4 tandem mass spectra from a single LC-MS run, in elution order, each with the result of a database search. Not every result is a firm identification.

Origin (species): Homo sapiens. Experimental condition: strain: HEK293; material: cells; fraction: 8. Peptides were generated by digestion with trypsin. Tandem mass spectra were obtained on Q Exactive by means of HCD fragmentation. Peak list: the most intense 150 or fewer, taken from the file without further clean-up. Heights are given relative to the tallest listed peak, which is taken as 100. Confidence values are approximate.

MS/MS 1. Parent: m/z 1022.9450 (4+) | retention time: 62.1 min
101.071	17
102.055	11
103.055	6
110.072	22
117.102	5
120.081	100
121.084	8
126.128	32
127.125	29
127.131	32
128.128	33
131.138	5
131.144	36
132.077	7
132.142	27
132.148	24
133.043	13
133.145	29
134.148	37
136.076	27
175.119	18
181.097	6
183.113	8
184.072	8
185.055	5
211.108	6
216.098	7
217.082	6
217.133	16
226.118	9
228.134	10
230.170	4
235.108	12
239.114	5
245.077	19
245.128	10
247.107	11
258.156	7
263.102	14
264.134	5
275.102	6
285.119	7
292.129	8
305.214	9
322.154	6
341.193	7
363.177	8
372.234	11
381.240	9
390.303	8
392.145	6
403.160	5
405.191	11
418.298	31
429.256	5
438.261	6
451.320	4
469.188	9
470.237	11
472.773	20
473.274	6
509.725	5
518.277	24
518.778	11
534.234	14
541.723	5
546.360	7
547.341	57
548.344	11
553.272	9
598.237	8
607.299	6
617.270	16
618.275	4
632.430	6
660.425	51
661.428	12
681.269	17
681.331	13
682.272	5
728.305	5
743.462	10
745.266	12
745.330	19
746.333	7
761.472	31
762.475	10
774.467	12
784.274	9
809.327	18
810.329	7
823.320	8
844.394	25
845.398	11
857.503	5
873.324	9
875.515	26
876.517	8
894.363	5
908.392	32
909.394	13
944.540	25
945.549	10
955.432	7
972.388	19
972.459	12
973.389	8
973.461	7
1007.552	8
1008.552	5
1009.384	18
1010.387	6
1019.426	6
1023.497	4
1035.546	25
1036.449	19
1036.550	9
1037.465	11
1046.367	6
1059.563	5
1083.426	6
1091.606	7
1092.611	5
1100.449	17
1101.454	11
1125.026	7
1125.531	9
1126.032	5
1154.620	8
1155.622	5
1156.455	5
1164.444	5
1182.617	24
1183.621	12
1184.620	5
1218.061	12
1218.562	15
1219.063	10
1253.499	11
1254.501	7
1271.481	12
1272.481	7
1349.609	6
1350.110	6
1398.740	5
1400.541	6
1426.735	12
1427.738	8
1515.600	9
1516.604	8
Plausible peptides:
1) (+304.21)-LEITNC(+57.02)FPFPQHTEDDADFDEVQYQM(+15.99)EMM(+31.99)R - 0.45
2) (+304.21)-LEITNC(+57.02)FPFPQHTEDDADFDEVQYQM(+15.99)EM(+31.99)MR - 0.35
3) (+304.21)-LEITNC(+57.02)FPFPQHTEDDADFDEVQYQMEM(+31.99)M(+15.99)R - 0.05
The peaks do not settle the modification site.
Source protein: Eukaryotic translation initiation factor 3 subunit H (EIF3H, O15372)
Residues: 76-105
Neutral mass: 4087.751 Da
Annotated peaks (first sequence):
| m/z | ion |
|---|---|
| 101.07 | imm(Q) |
| 102.06 | imm(E) |
| 110.07 | imm(H) |
| 120.08 | imm(F) |
| 121.08 | imm(F) 13C |
| 126.13 | reporter ion |
| 127.13 | reporter ion |
| 127.13 | reporter ion |
| 128.13 | reporter ion |
| 131.14 | reporter ion |
| 131.14 | reporter ion |
| 132.14 | reporter ion |
| 132.15 | reporter ion |
| 133.04 | imm(C(cam)) |
| 133.15 | reporter ion |
| 134.15 | reporter ion |
| 136.08 | imm(Y) |
| 175.12 | y1 |
| 305.21 | cleaved tag |
| 363.18 | int(PQH) |
| 390.30 | a1 |
| 392.15 | int(FDE) |
| 418.30 | b1 |
| 469.19 | y3 |
| 470.24 | int(PFPQ) |
| 547.34 | b2 |
| 548.34 | b2 13C |
| 598.24 | y4 |
| 607.30 | int(PFPQH) |
| 632.43 | a3 |
| 660.43 | b3 |
| 661.43 | b3 13C |
| 681.27 | y5-CH4SO |
| 682.27 | y5-CH4SO 13C |
| 743.46 | b4-H2O |
| 745.27 | y5 |
| 761.47 | b4 |
| 762.48 | b4 13C |
| 809.33 | y6-CH4SO |
| 810.33 | y6-CH4SO 13C |
| 857.50 | b5-H2O |
| 873.32 | y6 |
| 875.52 | b5 |
| 876.52 | b5 13C |
| 972.39 | y7-CH4SO |
| 973.39 | y7-CH4SO 13C |
| 1007.55 | a6 |
| 1008.55 | a6 13C |
| 1035.55 | b6 |
| 1036.55 | b6 13C |
| 1100.45 | y8-CH4SO |
| 1101.45 | y8-CH4SO 13C |
| 1125.03 | b16++ |
| 1125.53 | b16++ 13C |
| 1126.03 | b16++ 13C2 |
| 1154.62 | a7 |
| 1155.62 | a7 13C |
| 1164.44 | y8 |
| 1182.62 | b7 |
| 1183.62 | b7 13C |
| 1184.62 | b7 13C2 |
| 1218.06 | b18++ |
| 1218.56 | b18++ 13C |
| 1219.06 | b18++ 13C2 |
| 1398.74 | a9 |
| 1426.74 | b9 |
| 1427.74 | b9 13C |

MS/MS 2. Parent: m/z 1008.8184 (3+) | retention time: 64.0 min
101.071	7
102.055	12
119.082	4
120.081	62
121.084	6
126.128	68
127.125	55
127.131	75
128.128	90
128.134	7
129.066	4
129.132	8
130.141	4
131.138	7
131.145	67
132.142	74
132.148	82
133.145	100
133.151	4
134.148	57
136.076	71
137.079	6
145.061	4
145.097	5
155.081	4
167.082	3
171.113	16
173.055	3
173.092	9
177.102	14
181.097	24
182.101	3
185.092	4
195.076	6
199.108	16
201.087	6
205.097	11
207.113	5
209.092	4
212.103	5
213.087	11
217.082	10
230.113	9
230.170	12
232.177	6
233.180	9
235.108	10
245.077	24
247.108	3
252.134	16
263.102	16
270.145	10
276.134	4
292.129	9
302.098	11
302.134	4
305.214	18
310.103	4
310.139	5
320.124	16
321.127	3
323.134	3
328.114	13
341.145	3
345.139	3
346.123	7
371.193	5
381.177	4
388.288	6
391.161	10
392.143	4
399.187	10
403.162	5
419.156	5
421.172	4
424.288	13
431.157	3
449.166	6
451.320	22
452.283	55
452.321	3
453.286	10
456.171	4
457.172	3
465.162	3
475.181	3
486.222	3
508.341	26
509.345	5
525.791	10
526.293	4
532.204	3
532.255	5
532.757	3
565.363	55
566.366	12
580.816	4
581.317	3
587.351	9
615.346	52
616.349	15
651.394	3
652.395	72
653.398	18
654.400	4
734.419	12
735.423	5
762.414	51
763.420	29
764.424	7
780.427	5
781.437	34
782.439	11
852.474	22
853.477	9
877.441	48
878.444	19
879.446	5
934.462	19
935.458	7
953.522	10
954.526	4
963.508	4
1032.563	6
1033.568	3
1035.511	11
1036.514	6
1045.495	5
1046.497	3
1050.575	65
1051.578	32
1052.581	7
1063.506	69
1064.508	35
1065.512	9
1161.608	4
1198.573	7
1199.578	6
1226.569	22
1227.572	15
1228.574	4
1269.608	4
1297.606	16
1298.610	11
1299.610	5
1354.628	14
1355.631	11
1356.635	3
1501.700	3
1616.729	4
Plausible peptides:
1) (+304.21)-FYFN(+0.98)GEYAGFDETQPTAESGGK(+304.21) - 0.99
Calculated mass: 3023.4322 Da
Mass error: +0.4 ppm
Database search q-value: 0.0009
Source protein: Phosphoserine phosphatase (PSPH, P78330)
Residues: 137-158
Neutral mass: 3023.433 Da
Annotated peaks:
| m/z | ion |
|---|---|
| 101.07 | imm(Q) |
| 102.06 | imm(E) |
| 120.08 | imm(F) |
| 121.08 | imm(F) 13C |
| 126.13 | reporter ion |
| 127.13 | reporter ion |
| 127.13 | reporter ion |
| 128.13 | reporter ion |
| 128.13 | reporter ion |
| 129.07 | int(AG) |
| 129.13 | reporter ion |
| 130.14 | reporter ion |
| 131.14 | reporter ion |
| 131.15 | reporter ion |
| 132.14 | reporter ion |
| 132.15 | reporter ion |
| 133.15 | reporter ion |
| 133.15 | reporter ion |
| 134.15 | reporter ion |
| 136.08 | imm(Y) |
| 137.08 | imm(Y) 13C |
| 145.06 | int(SG) |
| 145.10 | int(TA-CO) |
| 155.08 | int(TA-H2O) |
| 171.11 | int(PT-CO) |
| 173.06 | int(N(+0.98)G) |
| 173.09 | int(TA) |
| 177.10 | int(GF-CO) |
| 181.10 | int(PT-H2O) |
| 182.10 | int(PT-H2O) 13C |
| 199.11 | int(PT) |
| 201.09 | int(AE) |
| 205.10 | int(GF) |
| 207.11 | int(YA-CO) |
| 212.10 | int(TQ-H2O) |
| 217.08 | int(ES) |
| 230.11 | int(TQ) |
| 235.11 | int(YA) |
| 245.08 | int(DE) |
| 252.13 | int(PTA-H2O) |
| 263.10 | int(FN(+0.98)) |
| 270.15 | int(PTA) |
| 276.13 | int(AGF) |
| 292.13 | int(YAG) |
| 302.10 | int(N(+0.98)GE) |
| 302.13 | int(TAE) |
| 305.21 | cleaved tag |
| 320.12 | int(FN(+0.98)G) |
| 321.13 | int(FN(+0.98)G) 13C |
| 328.11 | int(DET-H2O) |
| 345.14 | int(AESG) |
| 346.12 | int(DET) |
| 391.16 | int(AGFD) |
| 392.14 | int(FDE) |
| 399.19 | int(PTAE) |
| 421.17 | int(GEYA) |
| 424.29 | a1 |
| 449.17 | int(FN(+0.98)GE) |
| 451.32 | y1 |
| 452.28 | b1 |
| 452.32 | y1 13C |
| 453.29 | b1 13C |
| 465.16 | int(N(+0.98)GEY) |
| 486.22 | int(PTAES) |
| 508.34 | y2 |
| 509.35 | y2 13C |
| 525.79 | y8++ |
| 526.29 | y8++ 13C |
| 565.36 | y3 |
| 566.37 | y3 13C |
| 580.82 | y9-H2O++ |
| 581.32 | y9-H2O++ 13C |
| 587.35 | a2 |
| 615.35 | b2 |
| 616.35 | b2 13C |
| 652.40 | y4 |
| 653.40 | y4 13C |
| 654.40 | y4 13C2 |
| 734.42 | a3 |
| 735.42 | a3 13C |
| 762.41 | b3 |
| 763.42 | b3 13C |
| 764.42 | b3 13C2 |
| 781.44 | y5 |
| 782.44 | y5 13C |
| 852.47 | y6 |
| 853.48 | y6 13C |
| 877.44 | b4 |
| 878.44 | b4 13C |
| 879.45 | b4 13C2 |
| 934.46 | b5 |
| 935.46 | b5 13C |
| 953.52 | y7 |
| 954.53 | y7 13C |
| 1032.56 | y8-H2O |
| 1033.57 | y8-H2O 13C |
| 1035.51 | a6 |
| 1036.51 | a6 13C |
| 1045.50 | b6-H2O |
| 1046.50 | b6-H2O 13C |
| 1050.58 | y8 |
| 1051.58 | y8 13C |
| 1052.58 | y8 13C2 |
| 1063.51 | b6 |
| 1064.51 | b6 13C |
| 1065.51 | b6 13C2 |
| 1161.61 | y9-NH3 |
| 1198.57 | a7 |
| 1199.58 | a7 13C |
| 1226.57 | b7 |
| 1227.57 | b7 13C |
| 1228.57 | b7 13C2 |
| 1269.61 | a8 |
| 1297.61 | b8 |
| 1298.61 | b8 13C |
| 1299.61 | b8 13C2 |
| 1354.63 | b9 |
| 1355.63 | b9 13C |
| 1356.64 | b9 13C2 |
| 1501.70 | b10 |
| 1616.73 | b11 |

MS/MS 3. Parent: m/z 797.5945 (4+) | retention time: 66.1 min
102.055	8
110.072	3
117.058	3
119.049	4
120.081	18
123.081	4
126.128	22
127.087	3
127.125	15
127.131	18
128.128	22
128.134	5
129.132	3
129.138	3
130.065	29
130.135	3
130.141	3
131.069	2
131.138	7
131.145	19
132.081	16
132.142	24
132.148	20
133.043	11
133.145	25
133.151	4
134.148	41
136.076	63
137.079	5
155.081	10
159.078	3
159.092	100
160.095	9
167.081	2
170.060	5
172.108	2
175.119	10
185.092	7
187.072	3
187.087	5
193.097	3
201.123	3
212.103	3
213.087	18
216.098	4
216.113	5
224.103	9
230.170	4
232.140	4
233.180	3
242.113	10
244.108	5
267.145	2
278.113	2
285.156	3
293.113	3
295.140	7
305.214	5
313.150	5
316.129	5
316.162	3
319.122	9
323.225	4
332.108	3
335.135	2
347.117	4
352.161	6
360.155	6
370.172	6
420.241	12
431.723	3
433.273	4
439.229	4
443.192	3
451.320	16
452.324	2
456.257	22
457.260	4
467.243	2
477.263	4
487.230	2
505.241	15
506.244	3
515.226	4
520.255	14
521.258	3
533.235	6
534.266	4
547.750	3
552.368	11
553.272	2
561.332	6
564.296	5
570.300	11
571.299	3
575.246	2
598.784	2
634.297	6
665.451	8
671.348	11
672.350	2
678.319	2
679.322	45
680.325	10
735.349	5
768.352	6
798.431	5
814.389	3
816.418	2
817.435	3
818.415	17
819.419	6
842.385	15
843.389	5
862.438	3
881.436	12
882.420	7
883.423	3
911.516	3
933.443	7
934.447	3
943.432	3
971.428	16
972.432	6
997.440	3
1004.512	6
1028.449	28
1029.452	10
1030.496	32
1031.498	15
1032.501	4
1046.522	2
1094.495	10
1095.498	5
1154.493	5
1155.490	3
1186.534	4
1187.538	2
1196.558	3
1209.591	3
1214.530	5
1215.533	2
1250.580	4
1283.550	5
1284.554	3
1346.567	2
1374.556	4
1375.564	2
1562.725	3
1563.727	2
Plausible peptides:
1) (+304.21)-DGSDYEGWC(+57.02)WPGSAGYPDFTNPTM(+15.99)R picked at isotope +1 - 0.99
Calculated mass: 3185.3456 Da
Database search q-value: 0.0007
Source protein: Neutral alpha-glucosidase AB (GANAB, Q14697)
Residues: 494-518
Neutral mass: 3186.349 Da (M+1 peak)
Annotated peaks:
| m/z | ion |
|---|---|
| 102.06 | imm(E) |
| 120.08 | imm(F) |
| 126.13 | reporter ion |
| 127.09 | int(PG-CO) |
| 127.13 | reporter ion |
| 127.13 | reporter ion |
| 128.13 | reporter ion |
| 128.13 | reporter ion |
| 129.13 | reporter ion |
| 129.14 | reporter ion |
| 130.14 | reporter ion |
| 130.14 | reporter ion |
| 131.14 | reporter ion |
| 131.15 | reporter ion |
| 132.14 | reporter ion |
| 132.15 | reporter ion |
| 133.04 | imm(C(cam)) |
| 133.15 | reporter ion |
| 133.15 | reporter ion |
| 134.15 | reporter ion |
| 136.08 | imm(Y) |
| 137.08 | imm(Y) 13C |
| 155.08 | int(PG) |
| 159.08 | int(SA) |
| 159.09 | imm(W) |
| 160.10 | imm(W) 13C |
| 175.12 | y1 |
| 185.09 | int(PD-CO) |
| 187.07 | int(EG) |
| 212.10 | y3++ |
| 213.09 | int(PD) |
| 216.10 | int(TN) |
| 216.11 | int(GW-CO) |
| 224.10 | int(PGS-H2O) |
| 242.11 | int(PGS) |
| 244.11 | int(GW) |
| 293.11 | int(YE) |
| 295.14 | int(TNP-H2O) |
| 305.21 | cleaved tag |
| 313.15 | int(TNP) |
| 319.12 | int(WC(+57.02)-CO) |
| 347.12 | int(WC(+57.02)) |
| 360.16 | int(PDF) |
| 370.17 | int(PGSAG) |
| 420.24 | b1 |
| 456.26 | y4-CH4SO |
| 457.26 | y4-CH4SO 13C |
| 477.26 | b2 |
| 520.26 | y4 |
| 521.26 | y4 13C |
| 533.24 | int(PGSAGY) |
| 547.75 | y9++ |
| 564.30 | b3 |
| 570.30 | y5-CH4SO |
| 571.30 | y5-CH4SO 13C |
| 575.25 | int(PDFTN) |
| 634.30 | y5 |
| 671.35 | y6-CH4SO |
| 672.35 | y6-CH4SO 13C |
| 679.32 | b4 |
| 680.33 | b4 13C |
| 735.35 | y6 |
| 814.39 | a5 |
| 818.42 | y7-CH4SO |
| 819.42 | y7-CH4SO 13C |
| 842.39 | b5 |
| 843.39 | b5 13C |
| 882.42 | y7 |
| 883.42 | y7 13C |
| 933.44 | y8-CH4SO |
| 934.45 | y8-CH4SO 13C |
| 943.43 | a6 |
| 971.43 | b6 |
| 972.43 | b6 13C |
| 997.44 | y8 |
| 1028.45 | b7 |
| 1029.45 | b7 13C |
| 1030.50 | y9-CH4SO |
| 1031.50 | y9-CH4SO 13C |
| 1032.50 | y9-CH4SO 13C2 |
| 1094.50 | y9 |
| 1095.50 | y9 13C |
| 1186.53 | a8 |
| 1187.54 | a8 13C |
| 1214.53 | b8 |
| 1215.53 | b8 13C |
| 1250.58 | y11-CH4SO |
| 1346.57 | a9 |
| 1374.56 | b9 |
| 1375.56 | b9 13C |
| 1562.73 | y15-CH4SO |
| 1563.73 | y15-CH4SO 13C |

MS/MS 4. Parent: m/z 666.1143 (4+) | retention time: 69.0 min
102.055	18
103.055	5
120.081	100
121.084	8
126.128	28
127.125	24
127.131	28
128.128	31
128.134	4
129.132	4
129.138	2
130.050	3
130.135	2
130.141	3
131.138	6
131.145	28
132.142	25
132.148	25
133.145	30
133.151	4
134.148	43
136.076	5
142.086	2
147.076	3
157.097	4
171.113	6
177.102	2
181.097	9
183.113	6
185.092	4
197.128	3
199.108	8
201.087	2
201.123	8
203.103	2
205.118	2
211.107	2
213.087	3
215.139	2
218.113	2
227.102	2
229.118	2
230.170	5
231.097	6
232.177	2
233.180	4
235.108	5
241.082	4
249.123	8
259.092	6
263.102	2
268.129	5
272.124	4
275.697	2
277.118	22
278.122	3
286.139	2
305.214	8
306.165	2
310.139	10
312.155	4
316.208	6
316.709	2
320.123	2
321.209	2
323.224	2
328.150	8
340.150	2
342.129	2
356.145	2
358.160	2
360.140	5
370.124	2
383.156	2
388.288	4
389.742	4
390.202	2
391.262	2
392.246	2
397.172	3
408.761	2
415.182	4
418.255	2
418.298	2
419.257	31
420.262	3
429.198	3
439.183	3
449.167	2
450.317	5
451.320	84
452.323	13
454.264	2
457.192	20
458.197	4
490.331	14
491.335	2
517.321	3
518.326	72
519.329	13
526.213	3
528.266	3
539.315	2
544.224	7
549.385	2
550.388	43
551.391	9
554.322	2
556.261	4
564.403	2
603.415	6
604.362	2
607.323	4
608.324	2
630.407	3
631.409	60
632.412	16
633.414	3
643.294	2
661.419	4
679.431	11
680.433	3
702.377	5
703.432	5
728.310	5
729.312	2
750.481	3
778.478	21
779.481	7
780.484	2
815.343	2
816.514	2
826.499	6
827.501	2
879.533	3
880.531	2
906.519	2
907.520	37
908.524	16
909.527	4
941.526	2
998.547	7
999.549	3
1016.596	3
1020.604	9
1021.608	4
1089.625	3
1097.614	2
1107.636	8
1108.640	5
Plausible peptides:
1) (+304.21)-NVIFEISPTEEVGDFEVK(+304.21) picked at isotope +1 - 0.99
Calculated mass: 2659.4242 Da
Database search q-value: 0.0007
Source protein: Ras GTPase-activating-like protein IQGAP1 (IQGAP1, P46940)
Residues: 1587-1604
Neutral mass: 2660.428 Da (M+1 peak)
Annotated peaks:
| m/z | ion |
|---|---|
| 102.06 | imm(E) |
| 120.08 | imm(F) |
| 121.08 | imm(F) 13C |
| 126.13 | reporter ion |
| 127.13 | reporter ion |
| 127.13 | reporter ion |
| 128.13 | reporter ion |
| 128.13 | reporter ion |
| 129.13 | reporter ion |
| 129.14 | reporter ion |
| 130.14 | reporter ion |
| 130.14 | reporter ion |
| 131.14 | reporter ion |
| 131.15 | reporter ion |
| 132.14 | reporter ion |
| 132.15 | reporter ion |
| 133.15 | reporter ion |
| 133.15 | reporter ion |
| 134.15 | reporter ion |
| 157.10 | int(VG) |
| 171.11 | int(PT-CO) |
| 181.10 | int(PT-H2O) |
| 183.11 | int(IS-H2O) |
| 185.09 | int(SP) |
| 199.11 | int(PT) |
| 201.12 | int(IS) |
| 203.10 | int(TE-CO) |
| 211.11 | int(EV-H2O) |
| 213.09 | int(TE-H2O) |
| 229.12 | int(EV) |
| 231.10 | int(TE) |
| 235.11 | int(DF-CO) |
| 241.08 | int(EE-H2O) |
| 249.12 | int(FE-CO) |
| 259.09 | int(EE) |
| 263.10 | int(DF) |
| 268.13 | int(SPT-H2O) |
| 272.12 | int(VGD) |
| 275.70 | y2++ |
| 277.12 | int(FE) |
| 278.12 | int(FE) 13C |
| 286.14 | int(SPT) |
| 305.21 | cleaved tag |
| 310.14 | int(PTE-H2O) |
| 320.12 | int(GDF) |
| 328.15 | int(PTE) |
| 340.15 | int(EEV-H2O) |
| 342.13 | int(TEE-H2O) |
| 358.16 | int(EEV) |
| 360.14 | int(TEE) |
| 390.20 | int(IFE) |
| 391.26 | a1 |
| 415.18 | int(SPTE) |
| 419.26 | b1 |
| 420.26 | b1 13C |
| 449.17 | int(GDFE) |
| 451.32 | y1 |
| 452.32 | y1 13C |
| 457.19 | int(PTEE) |
| 458.20 | int(PTEE) 13C |
| 490.33 | a2 |
| 491.34 | a2 13C |
| 518.33 | b2 |
| 519.33 | b2 13C |
| 550.39 | y2 |
| 551.39 | y2 13C |
| 556.26 | int(PTEEV) |
| 603.42 | a3 |
| 631.41 | b3 |
| 632.41 | b3 13C |
| 633.41 | b3 13C2 |
| 661.42 | y3-H2O |
| 679.43 | y3 |
| 680.43 | y3 13C |
| 750.48 | a4 |
| 778.48 | b4 |
| 779.48 | b4 13C |
| 780.48 | b4 13C2 |
| 826.50 | y4 |
| 827.50 | y4 13C |
| 907.52 | b5 |
| 908.52 | b5 13C |
| 909.53 | b5 13C2 |
| 941.53 | y5 |
| 998.55 | y6 |
| 999.55 | y6 13C |
| 1020.60 | b6 |
| 1021.61 | b6 13C |
| 1089.63 | b7-H2O |
| 1097.61 | y7 |
| 1107.64 | b7 |
| 1108.64 | b7 13C |